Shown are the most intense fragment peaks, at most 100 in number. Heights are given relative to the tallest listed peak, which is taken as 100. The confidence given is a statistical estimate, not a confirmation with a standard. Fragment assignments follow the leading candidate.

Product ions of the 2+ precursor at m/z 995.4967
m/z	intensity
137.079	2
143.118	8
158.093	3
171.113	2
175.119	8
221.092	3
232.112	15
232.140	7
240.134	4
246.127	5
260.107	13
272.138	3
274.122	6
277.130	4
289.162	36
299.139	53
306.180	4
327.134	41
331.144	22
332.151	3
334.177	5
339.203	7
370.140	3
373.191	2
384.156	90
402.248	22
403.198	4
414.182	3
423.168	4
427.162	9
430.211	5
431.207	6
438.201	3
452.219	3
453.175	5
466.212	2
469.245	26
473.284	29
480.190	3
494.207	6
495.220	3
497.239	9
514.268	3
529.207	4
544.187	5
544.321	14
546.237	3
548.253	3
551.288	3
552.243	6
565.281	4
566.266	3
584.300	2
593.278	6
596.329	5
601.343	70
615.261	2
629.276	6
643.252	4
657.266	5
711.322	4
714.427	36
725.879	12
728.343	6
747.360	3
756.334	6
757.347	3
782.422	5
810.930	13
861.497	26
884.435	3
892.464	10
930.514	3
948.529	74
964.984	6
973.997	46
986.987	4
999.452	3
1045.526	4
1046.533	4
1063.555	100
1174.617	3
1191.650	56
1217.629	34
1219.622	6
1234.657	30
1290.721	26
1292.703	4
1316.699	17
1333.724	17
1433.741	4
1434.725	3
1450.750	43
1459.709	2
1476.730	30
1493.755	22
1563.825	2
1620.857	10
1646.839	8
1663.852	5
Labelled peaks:
* 143.12 = int. GI-CO
* 158.09 = y1-NH3
* 171.11 = int. GI
* 175.12 = y1
* 221.09 = int. YG
* 232.11 = int. C[Carbamidomethyl]V-CO
* 232.14 = y2
* 246.13 = int. IC[Carbamidomethyl]-CO
* 260.11 = int. C[Carbamidomethyl]V
* 272.14 = y3-NH3
* 274.12 = int. IC[Carbamidomethyl]
* 289.16 = y3
* 299.14 = a2
* 327.13 = b2
* 331.14 = int. GIC[Carbamidomethyl]
* 334.18 = int. YGI
* 373.19 = int. IC[Carbamidomethyl]V
* 384.16 = b3
* 402.25 = y4
* 430.21 = int. GIC[Carbamidomethyl]V
* 431.21 = int. C[Carbamidomethyl]VK[Carbamyl]
* 469.25 = a4
* 473.28 = y5
* 494.21 = int. YGIC[Carbamidomethyl]
* 497.24 = b4
* 544.32 = y6
* 546.24 = int. C[Carbamidomethyl]VK[Carbamyl]D
* 601.34 = y7
* 629.28 = a5
* 657.27 = b5
* 714.43 = y8
* 728.34 = a6
* 756.33 = b6
* 861.50 = y9
* 930.51 = y10-H2O
* 948.53 = y10
* 986.99 = p-NH3^2+
* 1046.53 = y11-NH3
* 1063.56 = y11
* 1217.63 = y12-NH3
* 1234.66 = y12
* 1316.70 = y13-NH3
* 1333.72 = y13
* 1476.73 = y14-NH3
* 1493.76 = y14
* 1646.84 = y16-NH3
* 1663.85 = y16
Proposed peptide: YYGIC[Carbamidomethyl]VK[Carbamyl]DSFLGAALGGR
Estimated confidence: 70%
Competing matches: [Carbamyl]-YYGIC[Carbamidomethyl]VKDSFLGAALGGR (prob. 20%)
From protein: Prolyl hydroxylase EGLN2 (EGLN2, Q96KS0)
Taxon: Homo sapiens

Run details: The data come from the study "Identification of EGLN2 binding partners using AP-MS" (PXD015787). This one is from Homo sapiens. Sample conditions: material: cell lysate GST pull-down; extract: GST affinity purification, tryptic peptides. The proteins had been digested by trypsin. For these measurements the instrument was Q Exactive and fragmentation was done by HCD.